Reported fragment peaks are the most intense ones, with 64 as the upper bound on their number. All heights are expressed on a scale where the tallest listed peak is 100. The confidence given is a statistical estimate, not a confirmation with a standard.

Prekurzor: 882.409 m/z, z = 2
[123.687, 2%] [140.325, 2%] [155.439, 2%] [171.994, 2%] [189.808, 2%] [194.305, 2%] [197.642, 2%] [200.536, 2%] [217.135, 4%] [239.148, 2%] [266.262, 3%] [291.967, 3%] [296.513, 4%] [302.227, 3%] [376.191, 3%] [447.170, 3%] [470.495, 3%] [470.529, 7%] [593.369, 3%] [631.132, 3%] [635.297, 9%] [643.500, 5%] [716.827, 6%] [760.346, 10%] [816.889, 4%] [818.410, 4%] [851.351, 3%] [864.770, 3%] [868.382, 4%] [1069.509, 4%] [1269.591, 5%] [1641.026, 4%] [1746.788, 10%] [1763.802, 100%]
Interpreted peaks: y4 at 376.191 | y8 at 818.410 | y10 at 1069.509 | y12 at 1269.591 | y12++ at 635.297 | y13++ at 716.827 | y14++ at 760.346 | y15++ at 816.889 | a2 at 217.135 | parent at 1763.802
Top candidate: MLSYAENHNQSISGGR - 0.90
Bonds covered: 7 of 15
Stretches of unproven order: A5-E6, N7-H8, N9-I12, S13-R16

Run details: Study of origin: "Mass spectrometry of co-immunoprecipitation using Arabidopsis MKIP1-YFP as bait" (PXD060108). Species: Arabidopsis thaliana. The sample: strain: Col-0; extract: anti-YFP co-immunoprecipitate. The enzyme used for digestion was trypsin. Analysis was carried out on Q Exactive. Fragment peaks have been charge-reduced to 1+ wherever their charge could be determined.